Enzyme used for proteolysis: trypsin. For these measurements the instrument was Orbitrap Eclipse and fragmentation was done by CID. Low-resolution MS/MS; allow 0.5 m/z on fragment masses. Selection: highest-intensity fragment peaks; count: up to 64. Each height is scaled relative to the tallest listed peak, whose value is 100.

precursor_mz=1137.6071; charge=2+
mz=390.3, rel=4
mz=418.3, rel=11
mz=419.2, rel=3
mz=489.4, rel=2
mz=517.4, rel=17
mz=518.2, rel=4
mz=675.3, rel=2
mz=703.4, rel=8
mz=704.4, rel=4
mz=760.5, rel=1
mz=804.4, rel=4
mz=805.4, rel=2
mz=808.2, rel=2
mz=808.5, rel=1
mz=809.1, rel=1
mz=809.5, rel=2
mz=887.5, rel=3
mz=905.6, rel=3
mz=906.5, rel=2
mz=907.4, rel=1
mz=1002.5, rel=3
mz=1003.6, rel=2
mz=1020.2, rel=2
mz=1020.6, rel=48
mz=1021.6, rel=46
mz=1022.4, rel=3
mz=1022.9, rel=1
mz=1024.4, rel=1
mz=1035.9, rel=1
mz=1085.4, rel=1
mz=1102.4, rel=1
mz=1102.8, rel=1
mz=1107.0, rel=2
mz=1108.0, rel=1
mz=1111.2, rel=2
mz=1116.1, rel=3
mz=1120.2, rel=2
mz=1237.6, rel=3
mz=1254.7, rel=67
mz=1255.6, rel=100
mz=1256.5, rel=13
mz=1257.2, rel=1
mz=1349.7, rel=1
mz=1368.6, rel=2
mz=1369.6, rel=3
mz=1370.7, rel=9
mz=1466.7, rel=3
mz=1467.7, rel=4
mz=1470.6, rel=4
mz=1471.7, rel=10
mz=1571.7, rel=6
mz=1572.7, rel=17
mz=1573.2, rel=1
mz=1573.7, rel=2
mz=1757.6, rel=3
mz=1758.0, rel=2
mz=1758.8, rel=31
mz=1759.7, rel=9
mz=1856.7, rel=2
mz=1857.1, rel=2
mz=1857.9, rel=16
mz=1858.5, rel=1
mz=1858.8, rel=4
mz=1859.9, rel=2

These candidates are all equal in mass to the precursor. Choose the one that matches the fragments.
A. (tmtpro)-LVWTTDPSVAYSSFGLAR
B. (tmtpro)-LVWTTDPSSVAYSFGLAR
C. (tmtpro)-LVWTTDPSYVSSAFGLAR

Best fit: C

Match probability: 0.99
Peak annotations: 1254.7 is y12, 1369.6 is y13, 1470.6 is y14, 1571.7 is y15, 1757.6 is y16, 418.3 is b1, 517.4 is b2, 804.4 is b4, 905.6 is b5, 1020.6 is b6, 1466.7 is b10, 1237.6 is y12-NH3, 887.5 is b5-H2O, 1002.5 is b6-H2O, 390.3 is a1, 419.2 is b1 isotope, 518.2 is b2 isotope, 805.4 is b4 isotope, 906.5 is b5 isotope